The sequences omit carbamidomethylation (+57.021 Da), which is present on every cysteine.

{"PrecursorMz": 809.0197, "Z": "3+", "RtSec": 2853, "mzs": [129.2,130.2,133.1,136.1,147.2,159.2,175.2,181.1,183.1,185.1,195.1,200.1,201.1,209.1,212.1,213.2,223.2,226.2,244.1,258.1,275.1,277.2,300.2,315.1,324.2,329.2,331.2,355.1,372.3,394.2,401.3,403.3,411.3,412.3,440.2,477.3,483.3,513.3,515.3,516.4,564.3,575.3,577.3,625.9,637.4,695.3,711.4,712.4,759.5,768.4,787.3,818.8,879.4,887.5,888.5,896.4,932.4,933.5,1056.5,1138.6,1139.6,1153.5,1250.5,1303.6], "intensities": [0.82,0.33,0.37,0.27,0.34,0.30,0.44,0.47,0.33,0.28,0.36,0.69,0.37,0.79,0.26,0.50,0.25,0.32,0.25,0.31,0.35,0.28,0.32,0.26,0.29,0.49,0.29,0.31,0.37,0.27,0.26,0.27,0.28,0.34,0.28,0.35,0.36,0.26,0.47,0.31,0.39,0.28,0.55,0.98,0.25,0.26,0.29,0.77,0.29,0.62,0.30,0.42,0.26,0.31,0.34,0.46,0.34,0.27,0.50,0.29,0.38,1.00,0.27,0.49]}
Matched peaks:
175.2  y1
477.3  y4
564.3  y5
711.4  y6
768.4  y7
896.4  y8
1056.5  y9
1153.5  y10
577.3  y10(2+)
1250.5  y11
625.9  y11(2+)
129.2  b2(2+)
329.2  b6(2+)
403.3  y3-17
879.4  y8-17
411.3  b4-18
412.3  b4-17
401.3  a4
Candidates, best first:
- QKGDVEMLCGGPPCQGFSGMNR (confident, 99%)
PTMs: only the fixed ones | Intensity explained: 35% | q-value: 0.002 | Protein's organism: Homo sapiens | Precursor neutral mass: 2424.037 Da | Specificity: one end was not made by the enzyme | Residues the ladder does not order: Q1-K2, G3-E6, M7-G11, G19-N21

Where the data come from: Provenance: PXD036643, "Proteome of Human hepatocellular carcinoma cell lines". This one is from Homo sapiens. Proteomic profiling of nine commonly used hepatocellular carcinoma cell lines, with each cell line's digest fractionated by high-pH reversed-phase chromatography into six fractions and analysed by data-dependent LC-MS/MS. The aim is a proteome overview of the cell lines and a spectral library for DIA quantification. The runs here are the six fractions of one replicate of the HCCLM3 cell line. Recorded for this sample: run type: fraction series; strain: HCCLM3; material: cultured cells; health: hepatocellular carcinoma; medium: DMEM with 10% fetal bovine serum; extract: whole-cell lysate tryptic peptides, high-pH reversed-phase fractionated; fraction: 4. For digestion, trypsin was used. Fragmentation was carried out by HCD, with Q Exactive HF as the instrument. Fragment m/z values are accurate only to about 0.5.